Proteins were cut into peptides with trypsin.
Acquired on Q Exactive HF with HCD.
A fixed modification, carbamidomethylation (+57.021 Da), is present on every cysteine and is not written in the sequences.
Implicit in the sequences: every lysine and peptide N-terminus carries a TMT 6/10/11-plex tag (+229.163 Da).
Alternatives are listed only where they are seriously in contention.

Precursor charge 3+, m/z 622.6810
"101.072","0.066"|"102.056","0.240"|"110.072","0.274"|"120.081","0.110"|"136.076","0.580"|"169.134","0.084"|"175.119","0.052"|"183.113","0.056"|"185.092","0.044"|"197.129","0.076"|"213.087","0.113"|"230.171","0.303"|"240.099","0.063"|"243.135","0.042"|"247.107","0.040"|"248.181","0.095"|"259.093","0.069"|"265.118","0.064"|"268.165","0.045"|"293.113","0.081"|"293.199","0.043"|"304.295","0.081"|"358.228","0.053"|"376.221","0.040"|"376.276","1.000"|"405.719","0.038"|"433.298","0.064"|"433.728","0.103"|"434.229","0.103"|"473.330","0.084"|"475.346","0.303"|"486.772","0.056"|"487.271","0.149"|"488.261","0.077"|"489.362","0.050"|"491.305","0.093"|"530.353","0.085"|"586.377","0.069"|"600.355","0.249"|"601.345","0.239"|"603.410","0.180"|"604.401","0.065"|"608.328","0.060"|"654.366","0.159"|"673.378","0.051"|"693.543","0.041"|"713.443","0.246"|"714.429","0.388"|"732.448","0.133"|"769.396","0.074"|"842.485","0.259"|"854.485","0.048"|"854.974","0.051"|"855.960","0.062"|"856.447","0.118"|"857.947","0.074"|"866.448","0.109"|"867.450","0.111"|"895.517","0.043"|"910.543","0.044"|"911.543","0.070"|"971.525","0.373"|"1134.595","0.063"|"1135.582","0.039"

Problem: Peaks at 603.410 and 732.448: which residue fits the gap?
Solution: The two peaks differ by 129.038; this matches glutamate (E), residue mass 129.043.

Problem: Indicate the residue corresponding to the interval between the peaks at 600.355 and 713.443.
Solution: The distance between the peaks is 113.088, which fits the residue mass of leucine or isoleucine (L/I), 113.084.

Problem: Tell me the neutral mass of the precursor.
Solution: 1865.021 Da, found by subtracting 1.00728 from the m/z and multiplying the difference by 3.

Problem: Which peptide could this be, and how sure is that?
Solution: QELLEEYEQVK (high)

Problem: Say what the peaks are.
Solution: 376.276 -> y1, 475.346 -> y2, 603.410 -> y3, 732.448 -> y4, 895.517 -> y5, 358.228 -> b1, 487.271 -> b2, 600.355 -> b3, 713.443 -> b4, 842.485 -> b5, 971.525 -> b6, 1134.595 -> b7, 586.377 -> y3-NH3, 714.429 -> y4-H2O, 1135.582 -> y7-H2O, 243.135 -> EL internal, 259.093 -> EE internal, 265.118 -> EY-CO internal, 293.113 -> EY internal, 101.072 -> immonium Q, 102.056 -> immonium E, 136.076 -> immonium Y, 230.171 -> intact tag

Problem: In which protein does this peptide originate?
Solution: Katanin p60 ATPase-containing subunit A-like 1 (Katnal1, Q5XIK7), residues 57 to 67.